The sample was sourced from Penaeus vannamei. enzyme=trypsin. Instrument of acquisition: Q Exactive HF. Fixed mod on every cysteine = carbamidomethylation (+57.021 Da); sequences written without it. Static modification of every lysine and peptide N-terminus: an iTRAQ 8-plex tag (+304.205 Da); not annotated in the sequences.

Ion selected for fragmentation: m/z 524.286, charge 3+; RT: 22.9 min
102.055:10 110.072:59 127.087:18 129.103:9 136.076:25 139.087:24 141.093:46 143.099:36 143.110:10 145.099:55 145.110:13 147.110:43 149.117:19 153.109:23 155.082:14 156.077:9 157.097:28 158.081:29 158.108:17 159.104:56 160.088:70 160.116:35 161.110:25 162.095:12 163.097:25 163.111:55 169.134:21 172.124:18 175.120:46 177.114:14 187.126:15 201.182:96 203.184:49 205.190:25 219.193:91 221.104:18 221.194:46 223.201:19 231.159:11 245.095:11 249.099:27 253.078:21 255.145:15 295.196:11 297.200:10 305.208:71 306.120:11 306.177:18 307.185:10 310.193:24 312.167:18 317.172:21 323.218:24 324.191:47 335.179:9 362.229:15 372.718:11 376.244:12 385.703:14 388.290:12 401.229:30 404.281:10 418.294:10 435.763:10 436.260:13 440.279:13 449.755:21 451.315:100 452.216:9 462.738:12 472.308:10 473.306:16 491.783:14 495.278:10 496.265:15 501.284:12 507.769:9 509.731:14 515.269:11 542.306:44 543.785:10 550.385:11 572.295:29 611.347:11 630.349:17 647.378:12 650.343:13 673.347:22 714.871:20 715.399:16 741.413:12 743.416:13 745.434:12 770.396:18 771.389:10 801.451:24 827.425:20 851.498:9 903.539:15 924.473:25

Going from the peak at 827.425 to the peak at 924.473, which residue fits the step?
gap=97.048; residue=proline (P); residue mass=97.053

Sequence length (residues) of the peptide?
Number of residues: 13.

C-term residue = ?
Arginine, symbol R.

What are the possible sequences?
RGEPGPMGGVGPR
Estimated probability: 99%
Could also be: n/a

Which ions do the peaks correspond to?
102.055 is imm E, 175.120 is y1, 231.159 is b1^2, 255.145 is y2-17, 312.167 is y3-17, 324.191 is b3^2, 372.718 is b4^2, 385.703 is y8^2, 401.229 is b5^2, 449.755 is b6^2, 462.738 is y10^2, 515.269 is b7^2, 542.306 is y6, 543.785 is b8^2, 572.295 is b9^2, 630.349 is b3-17, 647.378 is b3, 650.343 is b11^2, 673.347 is y7, 770.396 is y8, 801.451 is b5, 827.425 is y9, 924.473 is y10

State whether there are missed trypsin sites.
1; cleavage was missed after R1.

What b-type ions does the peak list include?
b1, b3, b4, b5, b6, b7, b8, b9 and b11.